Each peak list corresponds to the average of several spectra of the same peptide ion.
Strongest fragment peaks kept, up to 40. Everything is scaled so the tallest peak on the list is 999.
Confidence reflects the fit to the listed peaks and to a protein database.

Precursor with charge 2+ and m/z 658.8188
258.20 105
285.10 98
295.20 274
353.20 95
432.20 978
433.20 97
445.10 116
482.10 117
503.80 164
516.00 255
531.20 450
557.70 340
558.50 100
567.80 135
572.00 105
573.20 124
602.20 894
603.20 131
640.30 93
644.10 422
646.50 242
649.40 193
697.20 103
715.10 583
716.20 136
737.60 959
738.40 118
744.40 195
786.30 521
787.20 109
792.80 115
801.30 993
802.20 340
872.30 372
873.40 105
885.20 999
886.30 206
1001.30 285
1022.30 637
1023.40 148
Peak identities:
y_2	295.20
y_3	432.20
y_3+i	433.20
b_4	445.10
b_5	516.00
y_4	531.20
y_11(2+)	557.70
b_6	573.20
y_5	602.20
y_5+i	603.20
b_7	644.10
b_8-H2O	697.20
b_8	715.10
b_8+i	716.20
y_7	744.40
b_9	786.30
b_9+i	787.20
y_8	801.30
y_8+i	802.20
y_9	872.30
y_9+i	873.40
b_10	885.20
b_10+i	886.30
y_10	1001.30
b_11	1022.30
b_11+i	1023.40
Proposed peptides:
* AMIEAGAAAVHFE - 0.99
Modifications: none | Calculated mass: 1315.6231 Da | Bonds covered: 10 of 12 | Protein: Isocitrate lyase (aceA, P0A9G6) | Protein positions: 174-186 | Protein's organism: Escherichia coli | Stretches of unproven order: A1-M2, F12-E13

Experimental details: This one is from Escherichia coli. Fragmented by CID. Low-resolution MS/MS; allow 0.5 m/z on fragment masses.